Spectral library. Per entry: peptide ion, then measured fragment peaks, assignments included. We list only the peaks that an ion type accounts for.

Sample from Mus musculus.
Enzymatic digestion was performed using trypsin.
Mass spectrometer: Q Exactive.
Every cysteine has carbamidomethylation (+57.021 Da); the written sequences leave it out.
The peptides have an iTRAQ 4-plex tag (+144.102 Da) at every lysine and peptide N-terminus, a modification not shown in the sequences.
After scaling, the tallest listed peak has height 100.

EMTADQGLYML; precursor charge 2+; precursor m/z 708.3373
101.071/3 [Q immonium],
102.055/7 [E immonium],
104.053/18 [M immonium],
136.076/65 [Y immonium],
145.109/11 [tag ion],
246.157/7 [a1],
263.142/18 [y2],
274.153/10 [b1],
405.193/10 [b2],
488.228/7 [b3-H2O],
506.240/14 [b3],
559.266/8 [b4-H2O],
577.278/16 [b4],
674.292/4 [b5-H2O],
692.304/45 [b5],
820.365/17 [b6],
859.379/4 [b7-H2O],
860.363/7 [b7-NH3],
877.384/100 [b7],
962.474/11 [a8],
990.470/23 [b8]
Reliability: secure, 99%